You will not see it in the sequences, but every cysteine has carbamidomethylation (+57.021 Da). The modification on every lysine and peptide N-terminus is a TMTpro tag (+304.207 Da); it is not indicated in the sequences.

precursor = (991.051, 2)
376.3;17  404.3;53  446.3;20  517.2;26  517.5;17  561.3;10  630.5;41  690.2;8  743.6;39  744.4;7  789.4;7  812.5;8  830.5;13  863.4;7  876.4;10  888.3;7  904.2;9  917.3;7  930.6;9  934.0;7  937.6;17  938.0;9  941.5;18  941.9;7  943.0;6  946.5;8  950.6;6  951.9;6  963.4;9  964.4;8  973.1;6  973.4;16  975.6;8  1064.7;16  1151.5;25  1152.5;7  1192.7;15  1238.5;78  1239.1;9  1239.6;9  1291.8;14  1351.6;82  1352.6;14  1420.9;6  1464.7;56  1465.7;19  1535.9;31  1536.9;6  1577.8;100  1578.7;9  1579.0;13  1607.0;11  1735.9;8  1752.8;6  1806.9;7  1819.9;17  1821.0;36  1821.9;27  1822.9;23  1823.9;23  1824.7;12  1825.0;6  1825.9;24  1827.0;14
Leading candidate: VIIISYAQVEDAEAR
Probability: 99%
PTMs: only the fixed ones; Formula: C82[13C]7H146N20[15N]2O28; Calculated monoisotopic mass: 1980.0852 Da; Explained intensity: 65%; Bond coverage: 13 of 14; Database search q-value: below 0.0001; Source protein: Aspartate 1-decarboxylase (panD, A0A291QLG9); Organism: Streptomyces formicae; Neutral mass: 1980.087 Da; Residues whose order the peaks leave open: Y6-A7
Annotated peaks: 446.3 y4 | 561.3 y5 | 690.2 y6 | 789.4 y7 | 917.3 y8 | 1151.5 y10 | 1238.5 y11 | 1351.6 y12 | 1464.7 y13 | 1577.8 y14 | 404.3 b1 | 517.5 b2 | 630.5 b3 | 743.6 b4 | 830.5 b5 | 1064.7 b7 | 1192.7 b8 | 1291.8 b9 | 1420.9 b10 | 1535.9 b11 | 1607.0 b12 | 1735.9 b13 | 1806.9 b14 | 812.5 b5-H2O | 975.6 b6-H2O | 376.3 a1 | 744.4 b4 isotope | 1152.5 y10 isotope | 1352.6 y12 isotope | 1465.7 y13 isotope | 1536.9 b11 isotope | 1578.7 y14 isotope

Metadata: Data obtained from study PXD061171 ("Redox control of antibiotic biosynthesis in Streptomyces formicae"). The biological source of the sample is Streptomyces formicae. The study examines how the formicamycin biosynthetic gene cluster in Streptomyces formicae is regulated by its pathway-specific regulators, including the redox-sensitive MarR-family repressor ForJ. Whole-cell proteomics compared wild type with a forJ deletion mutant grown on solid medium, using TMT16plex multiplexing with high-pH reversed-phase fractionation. Recorded for this sample: material: whole-cell biomass; medium: SFM agar; time: 5 days growth. Proteins were subjected to digestion with trypsin. The peptide ions were fragmented by CID; the mass spectrometer was Orbitrap Eclipse. The fragment scans are low resolution (about ±0.5 m/z).